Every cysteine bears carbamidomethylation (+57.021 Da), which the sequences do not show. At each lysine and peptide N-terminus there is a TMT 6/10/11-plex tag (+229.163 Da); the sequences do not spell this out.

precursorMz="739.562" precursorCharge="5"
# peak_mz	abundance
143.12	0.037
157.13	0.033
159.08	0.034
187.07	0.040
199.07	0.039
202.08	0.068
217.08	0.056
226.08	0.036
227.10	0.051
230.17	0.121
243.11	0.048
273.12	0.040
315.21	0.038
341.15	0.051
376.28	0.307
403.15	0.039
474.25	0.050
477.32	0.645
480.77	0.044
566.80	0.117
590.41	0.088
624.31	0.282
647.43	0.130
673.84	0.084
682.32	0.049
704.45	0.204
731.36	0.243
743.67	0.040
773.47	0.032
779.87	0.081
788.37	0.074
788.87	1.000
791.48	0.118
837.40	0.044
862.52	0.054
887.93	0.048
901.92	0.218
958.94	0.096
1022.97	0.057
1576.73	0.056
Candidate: EDEKGDDVDDPENQNSALADTDASGGLTK
Confidence: 0.99
Modifications: only the fixed ones; Explained intensity: 93%; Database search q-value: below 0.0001; Protein's organism: Homo sapiens; Precursor neutral mass: 3692.774 Da; Order taken from the database: E1-K4, G5-D6, N15-D22
Annotation: {"376.28": "y1 +K", "477.32": "y2 +T", "590.41": "y3 +L", "647.43": "y4 +G", "704.45": "y5 +G", "791.48": "y6 +S", "862.52": "y7 +A", "480.77": "b4 2+", "566.80": "b6 2+ +GD", "624.31": "b7 2+ +D", "673.84": "b8 2+ +V", "731.36": "b9 2+ +D", "1576.73": "b10 +D", "788.87": "b10 2+", "837.40": "b11 2+ +P", "901.92": "b12 2+ +E", "958.94": "b13 2+ +N", "1022.97": "b14 2+ +Q", "315.21": "y4-H2O 2+", "773.47": "y6-H2O", "779.87": "b10-H2O 2+", "159.08": "internal SA", "187.07": "internal AD", "199.07": "internal DT-H2O", "202.08": "internal NS", "217.08": "internal DT", "227.10": "internal PE", "243.11": "internal NQ", "273.12": "internal NSA", "341.15": "internal PEN", "403.15": "internal ADTD", "230.17": "cleaved tag"}

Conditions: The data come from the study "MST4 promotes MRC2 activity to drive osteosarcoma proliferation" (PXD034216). Organism of origin: Homo sapiens. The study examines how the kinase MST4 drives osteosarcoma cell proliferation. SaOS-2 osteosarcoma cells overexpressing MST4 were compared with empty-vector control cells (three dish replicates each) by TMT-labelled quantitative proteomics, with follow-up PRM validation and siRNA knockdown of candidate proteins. Sample conditions: strain: SaOS-2; material: osteosarcoma cells; tmt mix: MST4 overexpression and empty vector control, three replicates each. Protein cleavage by trypsin. Tandem mass spectra were obtained on Orbitrap Fusion by means of HCD fragmentation.